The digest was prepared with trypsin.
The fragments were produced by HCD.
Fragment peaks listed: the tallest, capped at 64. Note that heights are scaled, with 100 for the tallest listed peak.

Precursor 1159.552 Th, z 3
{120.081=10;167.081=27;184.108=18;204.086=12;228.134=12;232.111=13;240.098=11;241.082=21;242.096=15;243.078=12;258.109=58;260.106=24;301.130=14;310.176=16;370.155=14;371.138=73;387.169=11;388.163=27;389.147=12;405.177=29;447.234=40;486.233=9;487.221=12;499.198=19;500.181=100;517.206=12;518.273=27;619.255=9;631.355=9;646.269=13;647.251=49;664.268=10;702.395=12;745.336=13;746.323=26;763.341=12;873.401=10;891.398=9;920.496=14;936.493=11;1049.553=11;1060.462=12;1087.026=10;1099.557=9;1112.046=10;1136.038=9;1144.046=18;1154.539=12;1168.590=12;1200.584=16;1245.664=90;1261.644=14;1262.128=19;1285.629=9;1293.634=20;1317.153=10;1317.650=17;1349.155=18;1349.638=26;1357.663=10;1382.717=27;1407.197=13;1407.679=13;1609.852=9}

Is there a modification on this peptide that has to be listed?
Yes, report oxidation on M15.

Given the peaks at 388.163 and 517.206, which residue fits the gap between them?
Gap: 129.043 | Match: glutamate (E) | Residue mass: 129.043

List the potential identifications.
QMQEFVQWLNSEEAM(+15.99)NLHPVEFAALAHYK (prob. 99%)

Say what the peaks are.
b4-NH3 (500.18), y11 (1245.66), b3-NH3 (371.14), int(QE) (258.11), b5-NH3 (647.25), y3 (447.23), int(QEF) (405.18), y12 (1382.72), b3 (388.16), y4 (518.27), b6-NH3 (746.32), b2 (260.11), y22^2 (1293.63), b4-H2O (499.20), y20^2 (1144.05), y23-NH3^2 (1349.16), y21^2 (1200.58), y2 (310.18), b2-H2O (242.10), int(HY) (301.13), y8 (920.50), b3-H2O (370.16), b5-H2O (646.27), y24^2 (1407.20), a2 (232.11), b6-H2O (745.34), int(VQ) (228.13), b6 (763.34), b4 (517.21), b2-NH3 (243.08), y21-CH4SO^2 (1168.59), int(MQE) (389.15), y6 (702.40), b8-NH3 (1060.46), int(QEF-H2O) (387.17), y9 (1049.55), int(QE-H2O) (240.10), b5 (664.27), y23^2 (1357.66), y19^2 (1087.03), y20-CH4SO^2 (1112.05), imm(F) (120.08), b7-H2O (873.40), y5 (631.36), b7 (891.40), y14 (1609.85)

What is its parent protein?
Protein adenylyltransferase FICD (FICD, Q9BVA6), residues 330 to 358.